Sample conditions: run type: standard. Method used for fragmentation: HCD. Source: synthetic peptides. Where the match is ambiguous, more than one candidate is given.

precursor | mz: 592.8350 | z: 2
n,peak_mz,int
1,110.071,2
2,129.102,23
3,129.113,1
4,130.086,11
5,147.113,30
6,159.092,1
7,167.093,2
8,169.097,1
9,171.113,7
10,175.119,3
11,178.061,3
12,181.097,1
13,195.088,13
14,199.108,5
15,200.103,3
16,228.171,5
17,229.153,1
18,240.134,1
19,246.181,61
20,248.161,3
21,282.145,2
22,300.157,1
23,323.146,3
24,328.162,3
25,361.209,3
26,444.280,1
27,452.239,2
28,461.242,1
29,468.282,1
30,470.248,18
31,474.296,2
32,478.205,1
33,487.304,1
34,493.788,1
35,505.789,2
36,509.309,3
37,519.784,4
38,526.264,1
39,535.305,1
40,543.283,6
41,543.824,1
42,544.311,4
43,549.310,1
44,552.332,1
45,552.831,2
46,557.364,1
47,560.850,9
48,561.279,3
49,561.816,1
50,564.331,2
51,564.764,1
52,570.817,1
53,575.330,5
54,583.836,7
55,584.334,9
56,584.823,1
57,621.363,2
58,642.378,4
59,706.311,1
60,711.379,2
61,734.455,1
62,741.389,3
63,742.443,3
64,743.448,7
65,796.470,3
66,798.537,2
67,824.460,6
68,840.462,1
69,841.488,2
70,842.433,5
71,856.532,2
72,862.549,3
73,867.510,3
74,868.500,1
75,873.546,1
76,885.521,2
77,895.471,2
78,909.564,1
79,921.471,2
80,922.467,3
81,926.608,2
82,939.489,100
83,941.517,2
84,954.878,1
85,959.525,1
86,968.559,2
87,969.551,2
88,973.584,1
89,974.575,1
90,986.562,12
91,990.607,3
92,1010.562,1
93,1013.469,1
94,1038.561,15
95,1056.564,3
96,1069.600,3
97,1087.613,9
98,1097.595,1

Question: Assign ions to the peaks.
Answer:
y1-H2O: 129.102
immonium R: 129.113
y1-NH3: 130.086
y1: 147.113
int. PA: 169.097
a2: 171.113
b2-H2O: 181.097
b2: 199.108
y2-H2O: 228.171
y2-NH3: 229.153
y2: 246.181
b3-H2O: 282.145
b3: 300.157
y3: 361.209
b9-H2O²⁺: 461.242
b9²⁺: 470.248
y4: 474.296
y9²⁺: 493.788
b10²⁺: 519.784
b5-NH3: 526.264
y10-H2O²⁺: 535.305
b5: 543.283
y10²⁺: 544.311
p-H2O²⁺: 583.836
p-H2O²⁺ M+1: 584.334
y6: 642.378
b7: 711.379
a8: 796.470
b8: 824.460
y8-H2O: 867.510
y8-NH3: 868.500
y8: 885.521
b9-H2O: 921.471
b9-NH3: 922.467
b9: 939.489
y9-H2O: 968.559
y9-NH3: 969.551
y9: 986.562
a10: 1010.562
b10: 1038.561
y10-H2O: 1069.600
y10: 1087.613

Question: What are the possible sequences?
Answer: PTTSRPALDVK [very strong]

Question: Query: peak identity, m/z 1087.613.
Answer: What appears at m/z 1087.613 is y10, namely the last 10 residues (TTSRPALDVK), charge 1+.